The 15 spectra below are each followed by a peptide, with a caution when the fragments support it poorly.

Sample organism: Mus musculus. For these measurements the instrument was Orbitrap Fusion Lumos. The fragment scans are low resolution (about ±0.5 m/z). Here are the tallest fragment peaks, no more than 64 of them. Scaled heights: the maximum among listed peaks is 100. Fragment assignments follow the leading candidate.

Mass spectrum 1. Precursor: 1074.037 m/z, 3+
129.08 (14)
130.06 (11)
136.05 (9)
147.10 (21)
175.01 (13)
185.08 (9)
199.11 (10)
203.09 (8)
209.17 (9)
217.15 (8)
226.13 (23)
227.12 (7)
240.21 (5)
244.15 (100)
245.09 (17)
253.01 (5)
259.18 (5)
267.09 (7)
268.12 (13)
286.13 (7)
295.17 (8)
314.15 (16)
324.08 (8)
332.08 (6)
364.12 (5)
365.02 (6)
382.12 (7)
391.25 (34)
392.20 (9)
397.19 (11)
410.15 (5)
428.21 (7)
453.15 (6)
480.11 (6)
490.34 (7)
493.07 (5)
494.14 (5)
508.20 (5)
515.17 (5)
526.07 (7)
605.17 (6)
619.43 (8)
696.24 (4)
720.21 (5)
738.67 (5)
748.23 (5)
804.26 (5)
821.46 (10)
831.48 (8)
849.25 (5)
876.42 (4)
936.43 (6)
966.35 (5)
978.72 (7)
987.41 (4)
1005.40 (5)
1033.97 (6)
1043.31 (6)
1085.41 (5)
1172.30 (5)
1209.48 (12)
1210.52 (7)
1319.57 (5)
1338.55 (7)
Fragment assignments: 147.10 is y1 +K; 244.15 is y2 +P; 391.25 is y3 +F; 490.34 is y4 +V; 619.43 is y5 +E; 821.46 is y7 +SD; 936.43 is y8 +D; 203.09 is b2 +DS; 332.08 is b3 +E; 129.08 is y1-H2O; 226.13 is y2-H2O; 1005.40 is y9-H3PO4; 1085.41 is y9-H2O; 1209.48 is y11-H3PO4; 1338.55 is y12-H3PO4; 831.48 is y15-H3PO4^2; 185.08 is b2-H2O; 314.15 is b3-H2O; 428.21 is b4-H2O; 515.17 is b5-H3PO4; 175.01 is a2; 392.20 is y3 13C; 1210.52 is y11-H3PO4 13C
Call: DSENS(+79.97)S(+79.97)EEEFFDAHEGFS(+79.97)DSDEVFPK
Confidence in the match: about even, 60%
Close rivals: DS(+79.97)ENSS(+79.97)EEEFFDAHEGFS(+79.97)DSDEVFPK - less likely, 30%; DS(+79.97)ENS(+79.97)SEEEFFDAHEGFS(+79.97)DSDEVFPK - less likely, 5%
Too few site-determining ions to place the modification firmly.

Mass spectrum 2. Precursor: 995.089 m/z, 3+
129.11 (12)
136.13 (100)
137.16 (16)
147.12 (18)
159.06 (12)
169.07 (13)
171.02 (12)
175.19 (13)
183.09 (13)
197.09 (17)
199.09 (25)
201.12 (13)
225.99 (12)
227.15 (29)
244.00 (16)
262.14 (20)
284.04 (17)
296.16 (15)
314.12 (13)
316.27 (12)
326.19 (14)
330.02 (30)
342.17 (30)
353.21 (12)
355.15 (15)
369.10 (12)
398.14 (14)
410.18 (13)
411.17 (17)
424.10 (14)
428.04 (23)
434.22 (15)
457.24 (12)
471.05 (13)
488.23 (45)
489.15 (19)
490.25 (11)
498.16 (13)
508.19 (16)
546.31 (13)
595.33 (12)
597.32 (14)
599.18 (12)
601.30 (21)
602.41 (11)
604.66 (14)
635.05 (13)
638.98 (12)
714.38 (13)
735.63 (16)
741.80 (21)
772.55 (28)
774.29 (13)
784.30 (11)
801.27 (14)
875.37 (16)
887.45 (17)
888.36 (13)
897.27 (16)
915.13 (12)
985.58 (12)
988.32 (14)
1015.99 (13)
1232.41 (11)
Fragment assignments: 175.19 is y1 +R; 262.14 is y2 +S; 488.23 is y4 +PE; 601.30 is y5 +L; 887.45 is y8 +DGN; 988.32 is y9 +T; 1232.41 is y11 +DE; 784.30 is y14^2 +PS(+79.97)A; 227.15 is b2 +LL; 342.17 is b3 +D; 199.09 is a2; 314.12 is a3; 735.63 is y13^2 or y14-H3PO4^2; 489.15 is y4 13C
Call: LLDLS(+79.97)DSTSVASFPS(+79.97)ADETDGNLPESR
Confidence in the match: less likely, 25%
Close rivals: LLDLSDSTSVAS(+79.97)FPS(+79.97)ADETDGNLPESR - less likely, 20%; LLDLSDS(+79.97)TSVASFPS(+79.97)ADETDGNLPESR - less likely, 15%; LLDLSDSTS(+79.97)VASFPS(+79.97)ADETDGNLPESR - less likely, 15%
Too few site-determining ions to place the modification firmly.

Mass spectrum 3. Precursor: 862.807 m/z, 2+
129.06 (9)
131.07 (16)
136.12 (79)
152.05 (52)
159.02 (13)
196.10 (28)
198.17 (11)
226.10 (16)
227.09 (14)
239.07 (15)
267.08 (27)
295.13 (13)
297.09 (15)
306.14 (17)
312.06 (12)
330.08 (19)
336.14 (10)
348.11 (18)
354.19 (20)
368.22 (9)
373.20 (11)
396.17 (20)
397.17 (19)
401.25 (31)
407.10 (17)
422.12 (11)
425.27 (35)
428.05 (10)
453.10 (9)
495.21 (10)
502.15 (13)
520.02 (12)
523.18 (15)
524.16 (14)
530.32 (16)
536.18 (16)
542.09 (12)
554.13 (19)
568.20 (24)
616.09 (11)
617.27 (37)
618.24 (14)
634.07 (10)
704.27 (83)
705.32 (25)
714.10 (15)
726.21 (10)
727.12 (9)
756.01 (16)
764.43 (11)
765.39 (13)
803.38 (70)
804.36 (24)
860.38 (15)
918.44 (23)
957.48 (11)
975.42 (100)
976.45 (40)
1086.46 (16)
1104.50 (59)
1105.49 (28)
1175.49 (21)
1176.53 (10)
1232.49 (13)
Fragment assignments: 401.25 is y3 +REP; 530.32 is y4 +E; 617.27 is y5 +S; 704.27 is y6 +S; 803.38 is y7 +V; 918.44 is y8 +D; 975.42 is y9 +G; 1104.50 is y10 +E; 1175.49 is y11 +A; 1232.49 is y12 +G; 159.02 is b2 +SA; 1086.46 is y10-H2O; 523.18 is b6-H3PO4; 131.07 is a2; 618.24 is y5 13C; 705.32 is y6 13C; 804.36 is y7 13C; 976.45 is y9 13C; 1105.49 is y10 13C; 1176.53 is y11 13C
Call: SAS(+79.97)S(+79.97)GAEGDVSSEREP
Confidence in the match: about even, 55%
Close rivals: S(+79.97)AS(+79.97)SGAEGDVSSEREP - less likely, 25%; S(+79.97)ASS(+79.97)GAEGDVSSEREP - less likely, 15%
Too few site-determining ions to place the modification firmly.

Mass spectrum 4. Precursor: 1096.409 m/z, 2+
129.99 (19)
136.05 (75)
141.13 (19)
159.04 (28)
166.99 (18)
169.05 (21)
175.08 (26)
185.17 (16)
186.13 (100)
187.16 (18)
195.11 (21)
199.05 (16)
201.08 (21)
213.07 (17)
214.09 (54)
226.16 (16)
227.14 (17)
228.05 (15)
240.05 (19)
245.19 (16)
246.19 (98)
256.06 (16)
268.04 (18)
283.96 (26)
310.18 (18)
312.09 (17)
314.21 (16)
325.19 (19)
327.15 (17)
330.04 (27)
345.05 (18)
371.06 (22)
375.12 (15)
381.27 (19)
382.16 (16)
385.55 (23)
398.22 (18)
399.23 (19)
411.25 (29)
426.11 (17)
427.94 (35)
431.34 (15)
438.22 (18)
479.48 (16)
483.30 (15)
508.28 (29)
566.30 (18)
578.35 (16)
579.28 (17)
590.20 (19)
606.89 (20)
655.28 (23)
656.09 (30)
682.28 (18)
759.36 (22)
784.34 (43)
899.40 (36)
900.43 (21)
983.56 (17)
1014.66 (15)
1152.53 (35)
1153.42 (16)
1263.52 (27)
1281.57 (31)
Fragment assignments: 175.08 is y1 +R; 246.19 is y2 +A; 508.28 is y4 +FD; 655.28 is y5 +F; 784.34 is y6 +E; 899.40 is y7 +D; 214.09 is b2 +NV; 327.15 is b3 +L; 310.18 is b3-NH3; 186.13 is a2; 900.43 is y7 13C
Call: NVLS(+79.97)DSVES(+79.97)SDDEFFDAR
Confidence in the match: less likely, 25%
Close rivals: NVLS(+79.97)DSVESS(+79.97)DDEFFDAR - less likely, 20%; NVLSDS(+79.97)VESS(+79.97)DDEFFDAR - less likely, 15%; NVLSDS(+79.97)VES(+79.97)SDDEFFDAR - less likely, 15%
Too few site-determining ions to place the modification firmly.

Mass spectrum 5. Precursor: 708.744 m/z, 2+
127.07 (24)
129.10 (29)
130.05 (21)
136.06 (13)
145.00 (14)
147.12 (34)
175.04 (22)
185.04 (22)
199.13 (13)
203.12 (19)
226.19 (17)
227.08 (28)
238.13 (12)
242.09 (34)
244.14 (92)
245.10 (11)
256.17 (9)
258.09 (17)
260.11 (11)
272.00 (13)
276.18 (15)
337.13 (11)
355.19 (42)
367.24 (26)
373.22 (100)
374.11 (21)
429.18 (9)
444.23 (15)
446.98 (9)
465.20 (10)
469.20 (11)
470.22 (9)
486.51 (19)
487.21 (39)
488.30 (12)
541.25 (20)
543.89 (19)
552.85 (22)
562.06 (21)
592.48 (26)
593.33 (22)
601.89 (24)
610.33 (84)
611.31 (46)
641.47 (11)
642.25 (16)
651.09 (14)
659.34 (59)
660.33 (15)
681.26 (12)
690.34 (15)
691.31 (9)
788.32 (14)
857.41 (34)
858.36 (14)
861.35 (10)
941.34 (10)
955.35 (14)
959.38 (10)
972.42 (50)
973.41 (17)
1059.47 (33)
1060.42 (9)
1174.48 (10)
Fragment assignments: 147.12 is y1 +K; 276.18 is y2 +E; 373.22 is y3 +P; 487.21 is y4 +N; 659.34 is y6 +GD; 788.32 is y7 +E; 955.35 is y8 +S(+79.97); 145.00 is b2 +GS; 260.11 is b3 +D; 129.10 is y1-H2O; 355.19 is y3-H2O; 642.25 is y6-NH3; 857.41 is y8-H3PO4; 429.18 is y8-H3PO4^2; 972.42 is y9-H3PO4; 1059.47 is y10-H3PO4; 1174.48 is y11-H3PO4; 127.07 is b2-H2O; 242.09 is b3-H2O; 444.23 is b5-H2O; 469.20 is y4-H2O or y8-H2O^2; 374.11 is y3 13C; 488.30 is y4 13C; 660.33 is y6 13C; 858.36 is y8-H3PO4 13C; 973.41 is y9-H3PO4 13C; 1060.42 is y10-H3PO4 13C
Call: GSDSDS(+79.97)EGDNPEK
Confidence in the match: highly likely, 95%
Close rivals: none
Theoretical neutral mass: 1415.4726 Da; Backbone bonds with an ion: 9 of 12

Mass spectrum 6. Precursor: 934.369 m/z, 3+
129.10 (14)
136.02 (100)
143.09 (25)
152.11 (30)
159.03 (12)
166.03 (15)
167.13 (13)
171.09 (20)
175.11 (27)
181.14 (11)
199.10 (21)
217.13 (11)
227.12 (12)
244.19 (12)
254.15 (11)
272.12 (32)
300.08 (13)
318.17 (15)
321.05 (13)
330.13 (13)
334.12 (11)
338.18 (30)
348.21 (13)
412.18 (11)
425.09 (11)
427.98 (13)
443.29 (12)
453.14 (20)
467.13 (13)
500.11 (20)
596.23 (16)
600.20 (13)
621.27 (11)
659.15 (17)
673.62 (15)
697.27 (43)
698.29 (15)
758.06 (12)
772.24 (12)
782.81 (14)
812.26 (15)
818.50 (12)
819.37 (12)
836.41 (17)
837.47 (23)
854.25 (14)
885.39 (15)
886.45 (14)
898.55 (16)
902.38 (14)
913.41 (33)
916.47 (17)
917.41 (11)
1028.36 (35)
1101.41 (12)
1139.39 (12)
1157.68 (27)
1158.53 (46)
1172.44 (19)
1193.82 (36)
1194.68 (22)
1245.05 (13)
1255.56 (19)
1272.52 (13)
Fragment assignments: 175.11 is y1 +R; 338.18 is y2 +Y; 467.13 is y3 +E; 596.23 is y4 +E; 697.27 is y5 +T; 812.26 is y6 +D; 913.41 is y7 +T; 1028.36 is y8 +D; 1272.52 is y10 +DE; 171.09 is b2 +GL; 318.17 is b3 +M(+15.99); 330.13 is b7^2; 885.39 is b9 +PE; 443.29 is b9^2; 1139.39 is y9-H2O; 1193.82 is y21-H3PO4^2; 300.08 is b3-H2O; 143.09 is a2; 136.02 is imm. Y; 698.29 is y5 13C
Call: GLM(+15.99)AGGRPEGQYS(+79.97)EDEDTDTEEYR
Confidence in the match: highly likely, 95%
Close rivals: none
Theoretical neutral mass: 2800.0807 Da; Backbone bonds with an ion: 13 of 23

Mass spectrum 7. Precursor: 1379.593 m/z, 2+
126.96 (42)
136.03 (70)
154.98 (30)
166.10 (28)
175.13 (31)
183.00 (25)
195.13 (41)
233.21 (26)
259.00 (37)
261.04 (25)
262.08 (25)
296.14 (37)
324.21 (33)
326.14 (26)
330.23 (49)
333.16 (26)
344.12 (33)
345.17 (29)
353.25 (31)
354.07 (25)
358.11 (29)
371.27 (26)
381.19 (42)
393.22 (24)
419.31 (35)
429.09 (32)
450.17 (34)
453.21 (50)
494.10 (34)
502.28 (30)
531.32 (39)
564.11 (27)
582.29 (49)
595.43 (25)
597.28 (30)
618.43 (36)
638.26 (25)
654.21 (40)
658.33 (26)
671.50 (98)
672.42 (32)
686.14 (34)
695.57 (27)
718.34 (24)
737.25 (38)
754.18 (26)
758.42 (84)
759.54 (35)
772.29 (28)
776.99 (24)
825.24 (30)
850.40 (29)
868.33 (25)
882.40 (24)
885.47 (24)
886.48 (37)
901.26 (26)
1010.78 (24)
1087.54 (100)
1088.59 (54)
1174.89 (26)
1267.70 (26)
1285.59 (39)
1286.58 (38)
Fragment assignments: none made
Call: not identified

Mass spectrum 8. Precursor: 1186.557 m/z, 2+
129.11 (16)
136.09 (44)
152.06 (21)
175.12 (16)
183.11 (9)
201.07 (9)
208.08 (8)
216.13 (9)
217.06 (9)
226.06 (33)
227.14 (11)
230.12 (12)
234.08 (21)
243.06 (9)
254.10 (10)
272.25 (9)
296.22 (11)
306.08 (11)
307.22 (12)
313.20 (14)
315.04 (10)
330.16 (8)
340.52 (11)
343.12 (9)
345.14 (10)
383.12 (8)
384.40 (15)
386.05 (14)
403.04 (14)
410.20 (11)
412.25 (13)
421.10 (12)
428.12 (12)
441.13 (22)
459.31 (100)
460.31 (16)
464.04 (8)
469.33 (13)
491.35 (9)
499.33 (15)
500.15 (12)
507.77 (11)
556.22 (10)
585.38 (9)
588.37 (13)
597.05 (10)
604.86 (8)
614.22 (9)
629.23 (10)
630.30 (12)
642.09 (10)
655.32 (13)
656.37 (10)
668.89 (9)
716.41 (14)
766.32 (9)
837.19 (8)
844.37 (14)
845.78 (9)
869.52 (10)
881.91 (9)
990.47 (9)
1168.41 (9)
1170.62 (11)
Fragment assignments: none made
Call: unassigned

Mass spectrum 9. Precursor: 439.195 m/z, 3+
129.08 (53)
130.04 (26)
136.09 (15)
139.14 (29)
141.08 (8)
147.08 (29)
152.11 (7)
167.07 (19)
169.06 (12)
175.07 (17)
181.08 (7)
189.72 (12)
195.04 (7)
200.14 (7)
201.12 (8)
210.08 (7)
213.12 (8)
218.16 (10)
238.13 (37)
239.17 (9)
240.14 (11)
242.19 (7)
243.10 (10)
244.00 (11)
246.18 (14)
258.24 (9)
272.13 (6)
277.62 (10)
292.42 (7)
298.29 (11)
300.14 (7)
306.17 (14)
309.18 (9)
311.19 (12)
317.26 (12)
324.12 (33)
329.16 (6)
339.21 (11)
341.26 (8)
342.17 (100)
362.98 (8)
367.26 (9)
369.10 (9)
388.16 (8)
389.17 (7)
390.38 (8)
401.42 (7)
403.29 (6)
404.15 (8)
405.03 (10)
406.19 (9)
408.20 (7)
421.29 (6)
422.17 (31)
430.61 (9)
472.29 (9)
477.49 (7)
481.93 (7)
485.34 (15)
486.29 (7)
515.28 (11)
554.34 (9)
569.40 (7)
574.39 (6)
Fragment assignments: 147.08 is y1 +K; 246.18 is y2 +V; 317.26 is y3 +A; 388.16 is y4 +A; 485.34 is y5 +P; 129.08 is y1-H2O; 554.34 is y6-H3PO4; 477.49 is y10-H3PO4^2; 167.07 is b2-H3PO4; 238.13 is b3-H3PO4; 367.26 is b4-H3PO4 or b7-H3PO4^2
Call: S(+79.97)PAEAKS(+79.97)PAAVK
Confidence in the match: almost certain, 99%
Close rivals: none
Theoretical neutral mass: 1314.5622 Da; Backbone bonds with an ion: 5 of 11

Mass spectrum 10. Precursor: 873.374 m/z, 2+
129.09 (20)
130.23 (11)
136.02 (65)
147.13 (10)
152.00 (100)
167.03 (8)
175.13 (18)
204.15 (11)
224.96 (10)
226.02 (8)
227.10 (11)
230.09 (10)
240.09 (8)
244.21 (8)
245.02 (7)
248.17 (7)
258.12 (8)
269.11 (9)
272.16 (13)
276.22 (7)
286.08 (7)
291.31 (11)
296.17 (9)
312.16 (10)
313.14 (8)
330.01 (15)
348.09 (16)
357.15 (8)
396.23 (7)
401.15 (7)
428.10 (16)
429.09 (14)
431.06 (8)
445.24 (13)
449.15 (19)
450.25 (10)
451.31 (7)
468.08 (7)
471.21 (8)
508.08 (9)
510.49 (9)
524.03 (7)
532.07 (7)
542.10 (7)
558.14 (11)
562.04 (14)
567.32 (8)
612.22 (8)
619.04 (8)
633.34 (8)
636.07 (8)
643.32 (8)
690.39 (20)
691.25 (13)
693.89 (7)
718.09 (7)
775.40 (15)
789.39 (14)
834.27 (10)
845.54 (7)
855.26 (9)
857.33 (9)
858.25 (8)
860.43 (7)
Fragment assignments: none made
Call: no confident match

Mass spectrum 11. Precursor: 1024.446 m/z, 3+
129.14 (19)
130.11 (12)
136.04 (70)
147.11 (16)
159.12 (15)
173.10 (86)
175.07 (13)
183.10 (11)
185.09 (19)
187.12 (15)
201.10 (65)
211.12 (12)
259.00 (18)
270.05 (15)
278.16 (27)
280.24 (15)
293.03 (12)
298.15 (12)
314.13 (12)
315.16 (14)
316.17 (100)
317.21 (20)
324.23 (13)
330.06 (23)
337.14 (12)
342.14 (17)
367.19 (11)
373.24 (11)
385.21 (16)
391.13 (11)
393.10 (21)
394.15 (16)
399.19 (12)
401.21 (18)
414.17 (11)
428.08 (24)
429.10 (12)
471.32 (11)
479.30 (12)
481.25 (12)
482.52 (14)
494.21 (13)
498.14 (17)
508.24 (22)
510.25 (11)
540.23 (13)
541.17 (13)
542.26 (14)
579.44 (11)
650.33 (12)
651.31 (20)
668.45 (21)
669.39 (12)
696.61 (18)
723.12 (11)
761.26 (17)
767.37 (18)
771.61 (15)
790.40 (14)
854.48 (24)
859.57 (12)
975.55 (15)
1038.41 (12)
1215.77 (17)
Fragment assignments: none made
Call: unassigned

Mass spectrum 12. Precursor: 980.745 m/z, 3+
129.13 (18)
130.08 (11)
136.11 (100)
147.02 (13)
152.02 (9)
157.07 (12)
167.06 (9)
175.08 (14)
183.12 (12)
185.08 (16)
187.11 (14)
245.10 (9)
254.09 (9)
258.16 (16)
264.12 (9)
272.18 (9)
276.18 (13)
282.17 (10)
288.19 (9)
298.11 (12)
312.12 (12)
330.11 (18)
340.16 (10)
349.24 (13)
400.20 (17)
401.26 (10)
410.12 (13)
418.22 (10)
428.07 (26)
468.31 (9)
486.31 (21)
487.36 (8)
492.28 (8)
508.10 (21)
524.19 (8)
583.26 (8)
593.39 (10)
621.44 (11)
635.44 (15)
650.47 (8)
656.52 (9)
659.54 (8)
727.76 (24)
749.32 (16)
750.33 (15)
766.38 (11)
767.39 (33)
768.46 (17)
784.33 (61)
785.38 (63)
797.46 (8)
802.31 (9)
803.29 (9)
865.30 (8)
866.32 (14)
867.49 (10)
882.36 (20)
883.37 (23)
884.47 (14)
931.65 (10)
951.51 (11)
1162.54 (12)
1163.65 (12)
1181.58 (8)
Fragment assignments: 147.02 is y1 +K; 276.18 is y2 +E; 486.31 is y4 +PI; 656.52 is y11^2; 931.65 is y16^2; 129.13 is y1-H2O; 258.16 is y2-H2O; 468.31 is y4-H2O; 749.32 is y7-H3PO4; 797.46 is b7-H2O; 866.32 is b16-H3PO4^2; 187.11 is a2; 487.36 is y4 13C
Call: DVSDERLS(+79.97)PAKS(+79.97)PSLSPS(+79.97)PPS(+79.97)PIEK
Confidence in the match: less likely, 20%
Close rivals: DVS(+79.97)DERLSPAKS(+79.97)PSLSPS(+79.97)PPS(+79.97)PIEK - less likely, 20%
Too few site-determining ions to place the modification firmly.

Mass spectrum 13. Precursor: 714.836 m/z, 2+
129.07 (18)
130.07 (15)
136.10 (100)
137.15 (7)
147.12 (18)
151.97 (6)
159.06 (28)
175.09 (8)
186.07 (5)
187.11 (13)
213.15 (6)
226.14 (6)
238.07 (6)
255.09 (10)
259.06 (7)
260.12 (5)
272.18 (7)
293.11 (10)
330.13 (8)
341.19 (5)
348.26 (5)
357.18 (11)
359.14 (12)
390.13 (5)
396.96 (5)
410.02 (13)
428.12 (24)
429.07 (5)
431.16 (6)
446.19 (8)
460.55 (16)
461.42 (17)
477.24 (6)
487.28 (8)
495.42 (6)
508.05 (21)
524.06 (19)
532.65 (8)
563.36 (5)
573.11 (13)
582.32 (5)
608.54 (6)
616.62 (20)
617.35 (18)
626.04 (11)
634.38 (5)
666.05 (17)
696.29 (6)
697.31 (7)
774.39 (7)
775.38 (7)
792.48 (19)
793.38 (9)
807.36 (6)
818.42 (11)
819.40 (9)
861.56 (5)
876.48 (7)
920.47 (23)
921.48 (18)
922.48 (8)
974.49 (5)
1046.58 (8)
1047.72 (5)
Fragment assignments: 147.12 is y1 +K; 357.18 is y3 +PL; 524.06 is y4 +S(+79.97); 187.11 is b2 +SV; 129.07 is y1-H2O; 582.32 is y5-H3PO4; 348.26 is y6-H3PO4^2; 792.48 is y7-H3PO4; 226.14 is b3-H2O; 807.36 is b8-H3PO4; 974.49 is b9-H3PO4; 159.06 is a2; 666.05 is prec-H3PO4^2
Call: SVGQS(+79.97)PLRS(+79.97)PLK
Confidence in the match: almost certain, 98%
Close rivals: none
Theoretical neutral mass: 1427.6575 Da; Backbone bonds with an ion: 4 of 11

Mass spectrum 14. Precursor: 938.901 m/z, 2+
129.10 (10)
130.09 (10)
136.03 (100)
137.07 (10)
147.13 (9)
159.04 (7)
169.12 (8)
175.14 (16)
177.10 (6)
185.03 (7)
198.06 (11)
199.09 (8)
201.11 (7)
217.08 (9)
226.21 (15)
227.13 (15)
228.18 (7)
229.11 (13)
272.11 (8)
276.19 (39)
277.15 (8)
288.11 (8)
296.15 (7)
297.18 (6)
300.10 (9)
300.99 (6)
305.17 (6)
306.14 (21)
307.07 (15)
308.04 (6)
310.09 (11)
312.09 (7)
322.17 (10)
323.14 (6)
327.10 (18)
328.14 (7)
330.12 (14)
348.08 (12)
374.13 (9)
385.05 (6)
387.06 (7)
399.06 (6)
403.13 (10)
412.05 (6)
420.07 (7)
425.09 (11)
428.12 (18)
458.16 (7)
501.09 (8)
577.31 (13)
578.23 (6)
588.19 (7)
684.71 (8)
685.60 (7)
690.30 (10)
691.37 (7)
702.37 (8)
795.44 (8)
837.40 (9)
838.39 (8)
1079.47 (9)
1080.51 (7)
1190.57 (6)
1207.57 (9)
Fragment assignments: 175.14 is y1 +R; 276.19 is y2 +T; 577.31 is y5 +GED; 690.30 is y6 +I; 837.40 is y7 +F; 1079.47 is y9 +NQ; 1207.57 is y10 +Q; 296.15 is b2 +S(+79.97)Q; 425.09 is b3 +E; 374.13 is y3-NH3; 1190.57 is y10-NH3; 198.06 is b2-H3PO4; 327.10 is b3-H3PO4; 458.16 is b4-H3PO4; 578.23 is y5 13C; 1080.51 is y9 13C
Call: S(+79.97)QEMLQNQFIGEDTR selected as M+1
Confidence in the match: almost certain, 99%
Close rivals: none
Theoretical neutral mass: 1874.7870 Da; Backbone bonds with an ion: 9 of 14

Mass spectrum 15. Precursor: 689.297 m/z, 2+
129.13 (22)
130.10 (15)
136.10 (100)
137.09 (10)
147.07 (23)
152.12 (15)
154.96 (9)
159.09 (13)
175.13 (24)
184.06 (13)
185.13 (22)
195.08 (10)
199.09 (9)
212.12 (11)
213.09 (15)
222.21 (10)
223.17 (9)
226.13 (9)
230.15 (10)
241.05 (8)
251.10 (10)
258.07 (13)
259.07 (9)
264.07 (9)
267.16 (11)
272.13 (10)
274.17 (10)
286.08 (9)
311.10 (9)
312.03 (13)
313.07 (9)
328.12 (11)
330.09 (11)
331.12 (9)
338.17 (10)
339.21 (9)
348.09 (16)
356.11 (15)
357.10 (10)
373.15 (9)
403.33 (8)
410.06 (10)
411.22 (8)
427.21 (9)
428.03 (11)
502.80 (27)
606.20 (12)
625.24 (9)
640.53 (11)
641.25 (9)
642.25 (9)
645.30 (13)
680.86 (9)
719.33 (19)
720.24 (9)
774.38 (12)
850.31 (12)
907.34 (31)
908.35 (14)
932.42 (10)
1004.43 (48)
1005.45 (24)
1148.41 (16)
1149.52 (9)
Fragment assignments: 175.13 is y1 +R; 606.20 is y4 +Y(+79.97)ST; 719.33 is y5 +I; 850.31 is y6 +M; 907.34 is y7 +G; 1004.43 is y8 +P; 502.80 is y8^2; 1148.41 is y10 +GS; 625.24 is y11^2 +T; 230.15 is b2 +QT; 212.12 is b2-H2O; 213.09 is b2-NH3; 356.11 is b4-H2O; 641.25 is b7-H2O; 642.25 is b7-NH3; 720.24 is y5 13C; 908.35 is y7 13C; 1005.45 is y8 13C; 1149.52 is y10 13C
Call: QTGSPGMIY(+79.97)STR
Confidence in the match: highly likely, 95%
Close rivals: none
Theoretical neutral mass: 1376.5796 Da; Backbone bonds with an ion: 8 of 11